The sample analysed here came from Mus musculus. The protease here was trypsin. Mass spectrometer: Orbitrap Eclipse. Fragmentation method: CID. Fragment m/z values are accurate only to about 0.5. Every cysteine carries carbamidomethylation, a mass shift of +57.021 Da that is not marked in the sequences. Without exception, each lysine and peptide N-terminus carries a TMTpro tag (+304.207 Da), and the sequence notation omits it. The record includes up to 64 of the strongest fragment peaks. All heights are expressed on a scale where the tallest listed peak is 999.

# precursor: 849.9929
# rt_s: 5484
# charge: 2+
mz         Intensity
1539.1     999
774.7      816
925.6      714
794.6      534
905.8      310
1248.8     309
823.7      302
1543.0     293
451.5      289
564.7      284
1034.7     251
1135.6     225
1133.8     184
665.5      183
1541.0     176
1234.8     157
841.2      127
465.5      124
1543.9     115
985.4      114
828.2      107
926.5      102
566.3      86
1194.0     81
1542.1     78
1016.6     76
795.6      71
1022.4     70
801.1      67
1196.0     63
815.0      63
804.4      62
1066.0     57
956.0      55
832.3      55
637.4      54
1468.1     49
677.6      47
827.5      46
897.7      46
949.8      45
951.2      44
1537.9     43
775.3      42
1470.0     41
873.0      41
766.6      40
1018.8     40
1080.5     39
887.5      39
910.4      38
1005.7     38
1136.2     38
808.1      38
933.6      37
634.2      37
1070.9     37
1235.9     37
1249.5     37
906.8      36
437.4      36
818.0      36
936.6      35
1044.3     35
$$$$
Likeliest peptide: CTVEMPILK 99%
Monoisotopic mass: 1697.9705 Da | Mass error: +0.4 ppm | Matched intensity: 58% | Backbone bonds with an ion: 8 of 8 | Peptide ends: one end was not made by the enzyme
Fragment annotation: 451.5 is y1 +K, 564.7 is y2 +L, 677.6 is y3 +I, 774.7 is y4 +P, 905.8 is y5 +M, 1034.7 is y6 +E, 1133.8 is y7 +V, 1234.8 is y8 +T, 465.5 is b1 +C, 566.3 is b2 +T, 665.5 is b3 +V, 794.6 is b4 +E, 925.6 is b5 +M, 1135.6 is b7 +PI, 1248.8 is b8 +L, 437.4 is a1, 637.4 is a3, 766.6 is a4, 897.7 is a5, 841.2 is parent-H2O(2+), 795.6 is b4 iso1, 906.8 is y5 iso1, 926.5 is b5 iso1, 1235.9 is y8 iso1